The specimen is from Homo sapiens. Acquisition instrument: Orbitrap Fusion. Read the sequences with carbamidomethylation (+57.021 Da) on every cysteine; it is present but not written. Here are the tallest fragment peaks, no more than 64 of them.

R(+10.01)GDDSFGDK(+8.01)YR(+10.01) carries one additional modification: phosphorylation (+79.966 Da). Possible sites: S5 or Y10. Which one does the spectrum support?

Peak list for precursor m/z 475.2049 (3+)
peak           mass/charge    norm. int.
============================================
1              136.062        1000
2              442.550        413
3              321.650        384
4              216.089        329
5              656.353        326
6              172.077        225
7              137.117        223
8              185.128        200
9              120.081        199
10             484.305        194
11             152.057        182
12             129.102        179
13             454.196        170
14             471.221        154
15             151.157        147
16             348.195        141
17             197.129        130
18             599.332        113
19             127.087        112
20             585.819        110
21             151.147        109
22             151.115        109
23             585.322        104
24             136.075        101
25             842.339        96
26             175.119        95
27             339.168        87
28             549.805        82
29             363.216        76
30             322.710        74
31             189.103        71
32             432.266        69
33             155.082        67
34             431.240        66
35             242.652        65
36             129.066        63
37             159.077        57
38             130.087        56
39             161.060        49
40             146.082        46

For y2+ at 348.195, y3+ at 484.305 and y5+ at 656.353, S5 gives a match and placement on Y10 gives none. Modification site S5, peptide R(+10.01)GDDS(+79.97)FGDK(+8.01)YR(+10.01).

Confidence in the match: confident, 99%
What each peak is: y1+ at 185.128, y2+ at 348.195, y3+ at 484.305, y3++ at 242.652, y4+ at 599.332, y5+ at 656.353, b3+ at 339.168, b4+ at 454.196, b8-H3PO4+ at 842.339, p-H3PO4+++ at 442.550, imm(F) at 120.081, imm(Y) at 136.075